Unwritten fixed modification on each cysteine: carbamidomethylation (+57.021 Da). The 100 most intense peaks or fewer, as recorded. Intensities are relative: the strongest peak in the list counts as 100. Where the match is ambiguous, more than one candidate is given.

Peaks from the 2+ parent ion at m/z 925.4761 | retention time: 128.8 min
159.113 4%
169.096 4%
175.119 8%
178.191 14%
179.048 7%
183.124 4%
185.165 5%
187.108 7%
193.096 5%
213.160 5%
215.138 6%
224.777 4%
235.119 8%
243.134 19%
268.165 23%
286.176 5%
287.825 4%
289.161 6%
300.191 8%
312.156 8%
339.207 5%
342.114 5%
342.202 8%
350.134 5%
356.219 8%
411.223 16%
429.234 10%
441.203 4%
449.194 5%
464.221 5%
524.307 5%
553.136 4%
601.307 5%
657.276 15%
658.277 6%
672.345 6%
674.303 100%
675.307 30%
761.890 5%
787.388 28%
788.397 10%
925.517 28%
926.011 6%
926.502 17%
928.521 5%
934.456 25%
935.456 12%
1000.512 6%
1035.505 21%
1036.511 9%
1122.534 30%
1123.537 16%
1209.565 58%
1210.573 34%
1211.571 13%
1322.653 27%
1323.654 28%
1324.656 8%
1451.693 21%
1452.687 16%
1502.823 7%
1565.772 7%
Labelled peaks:
  674.303 y5
  1209.565 y10
  1210.573 y10 13C
  1122.534 y9
  675.307 y5 13C
  1323.654 y11 13C
  787.388 y6
  1322.653 y11
  934.456 y7
  268.165 b3-H2O
  1035.505 y8
  1451.693 y12
  243.134 int(LE)
  1123.537 y9 13C
  1452.687 y12 13C
  657.276 y5-NH3
  1211.571 y10 13C2
  935.456 y7 13C
  788.397 y6 13C
  429.234 int(SVLE)
  1036.511 y8 13C
  1324.656 y11 13C2
  342.202 int(VLE)
  300.191 int(SVL)
  175.119 y1
  356.219 int(LEL)
  187.108 b2
  658.277 y5-NH3 13C
  215.138 int(LE-CO)
  289.161 y2
  213.160 int(VL)
  286.176 b3
  449.194 y3
  185.165 int(VL-CO)
  169.096 b2-H2O
  159.113 a2
Proposed peptides: {"VSVLELSSTFLPQCNR": "99%"}
PTMs: only the fixed ones | Precursor error: -1.5 ppm | Organism: Homo sapiens | Precursor neutral mass: 1848.938 Da

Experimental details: The sample originates from Homo sapiens. The sample: material: retinal pigment epithelium, organelle-enriched fraction; clinical group: early AMD (Minnesota Grading System stage 2). Digest: trypsin. Which instrument? Orbitrap Fusion Lumos.